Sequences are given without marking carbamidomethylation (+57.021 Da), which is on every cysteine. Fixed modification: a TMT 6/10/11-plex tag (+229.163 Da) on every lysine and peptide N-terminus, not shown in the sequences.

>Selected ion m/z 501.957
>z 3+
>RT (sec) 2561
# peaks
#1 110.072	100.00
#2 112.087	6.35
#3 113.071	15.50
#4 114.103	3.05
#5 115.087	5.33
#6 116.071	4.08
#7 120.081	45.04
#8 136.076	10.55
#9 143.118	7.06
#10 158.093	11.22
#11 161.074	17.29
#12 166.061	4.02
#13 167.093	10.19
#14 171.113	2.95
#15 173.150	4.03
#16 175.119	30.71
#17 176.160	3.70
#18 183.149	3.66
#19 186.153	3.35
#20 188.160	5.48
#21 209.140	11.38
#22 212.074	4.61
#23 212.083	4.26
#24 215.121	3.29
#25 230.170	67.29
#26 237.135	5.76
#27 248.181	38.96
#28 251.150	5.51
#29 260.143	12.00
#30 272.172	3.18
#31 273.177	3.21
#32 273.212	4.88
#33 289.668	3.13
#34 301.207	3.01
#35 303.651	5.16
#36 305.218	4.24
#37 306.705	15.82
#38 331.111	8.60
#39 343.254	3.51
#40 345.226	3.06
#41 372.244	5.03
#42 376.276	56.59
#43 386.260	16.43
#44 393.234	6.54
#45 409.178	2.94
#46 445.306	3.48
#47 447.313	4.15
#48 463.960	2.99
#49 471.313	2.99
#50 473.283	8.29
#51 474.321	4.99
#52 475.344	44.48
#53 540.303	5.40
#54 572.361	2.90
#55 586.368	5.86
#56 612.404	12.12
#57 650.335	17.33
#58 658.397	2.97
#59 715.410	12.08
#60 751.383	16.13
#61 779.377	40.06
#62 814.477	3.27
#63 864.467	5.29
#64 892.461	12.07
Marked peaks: imm H = 110.072, imm F = 120.081, int HV-CO = 209.140, cleaved tag = 230.170, int HV = 237.135, int LH = 251.150, y3++ = 306.705, y1 = 376.276, y2 = 475.344, y3 = 612.404, b4 = 650.335, a5 = 751.383, b5 = 779.377, a6 = 864.467, b6 = 892.461
Interpretation: GTDFELHVK
Est. probability: 99%
Modifications: only the fixed ones; Molecular formula: C63[13C]8H112N14[15N]2O19; Calculated monoisotopic mass: 1502.8499 Da; Backbone bonds with an ion: 5 of 8; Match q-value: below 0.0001; Protein: Biotin carboxyl carrier protein of acetyl-CoA carboxylase (accB, Q54761); Protein's organism: Synechococcus elongatus; Neutral mass: 1502.849 Da; Stretches of unproven order: G1-F4

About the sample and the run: Biological source: Synechococcus elongatus PCC 7942 = FACHB-805. Sample details: strain: PCC 7942. The proteins were cleaved with trypsin. Spectrometer: Q Exactive HF.